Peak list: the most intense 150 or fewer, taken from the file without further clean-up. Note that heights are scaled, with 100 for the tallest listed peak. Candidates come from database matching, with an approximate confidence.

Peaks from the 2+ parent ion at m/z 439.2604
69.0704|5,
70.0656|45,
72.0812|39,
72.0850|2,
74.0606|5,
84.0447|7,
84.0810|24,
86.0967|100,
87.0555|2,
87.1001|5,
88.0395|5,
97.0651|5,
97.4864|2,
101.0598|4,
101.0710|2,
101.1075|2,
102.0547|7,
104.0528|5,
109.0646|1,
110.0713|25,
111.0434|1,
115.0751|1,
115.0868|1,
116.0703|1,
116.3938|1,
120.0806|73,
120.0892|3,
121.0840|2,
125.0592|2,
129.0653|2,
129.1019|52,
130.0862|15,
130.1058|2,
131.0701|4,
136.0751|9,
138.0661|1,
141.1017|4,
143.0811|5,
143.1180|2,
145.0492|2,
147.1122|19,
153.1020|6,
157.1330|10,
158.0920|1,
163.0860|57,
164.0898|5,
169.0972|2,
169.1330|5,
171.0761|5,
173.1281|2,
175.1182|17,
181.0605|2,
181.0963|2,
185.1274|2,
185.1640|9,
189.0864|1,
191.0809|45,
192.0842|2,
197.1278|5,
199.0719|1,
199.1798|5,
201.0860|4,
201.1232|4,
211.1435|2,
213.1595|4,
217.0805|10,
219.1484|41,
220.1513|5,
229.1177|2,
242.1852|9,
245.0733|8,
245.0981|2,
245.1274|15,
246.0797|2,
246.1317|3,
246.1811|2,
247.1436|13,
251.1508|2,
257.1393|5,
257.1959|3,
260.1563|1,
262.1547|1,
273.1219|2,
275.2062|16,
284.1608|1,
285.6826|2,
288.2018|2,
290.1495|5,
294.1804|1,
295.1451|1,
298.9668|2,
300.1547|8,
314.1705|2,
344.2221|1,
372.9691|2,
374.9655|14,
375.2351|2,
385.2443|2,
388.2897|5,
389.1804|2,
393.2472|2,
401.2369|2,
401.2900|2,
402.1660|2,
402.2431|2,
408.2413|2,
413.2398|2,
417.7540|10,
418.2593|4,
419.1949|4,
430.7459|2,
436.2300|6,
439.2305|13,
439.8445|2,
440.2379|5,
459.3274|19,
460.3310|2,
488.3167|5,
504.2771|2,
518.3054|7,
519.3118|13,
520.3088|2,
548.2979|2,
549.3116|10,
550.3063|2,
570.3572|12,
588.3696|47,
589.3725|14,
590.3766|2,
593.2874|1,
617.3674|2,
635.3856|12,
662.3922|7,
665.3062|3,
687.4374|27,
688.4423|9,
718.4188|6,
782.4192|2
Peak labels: y1 +K at 147.11, y2 +K at 275.21, y3 +L at 388.29, y4 +A at 459.33, y5 +E at 588.37, y6 +V at 687.44, y6++ at 344.22, b1 +[Carbamyl]-F at 191.08, b2 +V at 290.15, b3 +E at 419.19, y1-H2O at 129.10, y1-NH3 at 130.09, y2-H2O at 257.20, y5-H2O at 570.36, y5-H2O++ at 285.68, a1 at 163.09, a2 at 262.15, p-NH3++ at 430.75, internal AL-CO at 157.13, internal AL at 185.13, internal EA at 201.09, internal VE-CO at 201.12, internal VE at 229.12, internal LK at 242.19, internal VEA at 300.15, internal EAL at 314.17, internal VEAL at 413.24, imm(V) at 72.08, imm(E-H2O) at 84.04, imm(K-NH3) at 84.08, imm(L/I) at 86.10, imm(K) at 101.11, imm(E) at 102.05, imm(F) at 120.08, imm(L/I) isotope at 87.10, imm(F) isotope at 121.08, y1-H2O isotope at 130.11, a1 isotope at 164.09, b1 isotope at 192.08, y4 isotope at 460.33, y5 isotope at 589.37, y5 2nd isotope at 590.38, y6 isotope at 688.44
Candidates, best first:
#1 [Carbamyl]-FVEALKK	0.85
#2 anything else	0.15
Chemical formula: C41H68N10O11
Calculated mass: 876.5069 Da
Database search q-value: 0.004
Protein: Phosphomannomutase (SEC53, P07283)
Protein's organism: Saccharomyces cerevisiae
Order not fixed by the main ion series: none

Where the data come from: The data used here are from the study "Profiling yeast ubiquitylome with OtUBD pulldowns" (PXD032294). The sample originates from Saccharomyces cerevisiae. Conditions of this sample: material: whole cell lysate, affinity pulldown eluate; medium: YPD; time: mid-exponential phase. enzyme=trypsin. Measurements were performed with Q Exactive as the instrument.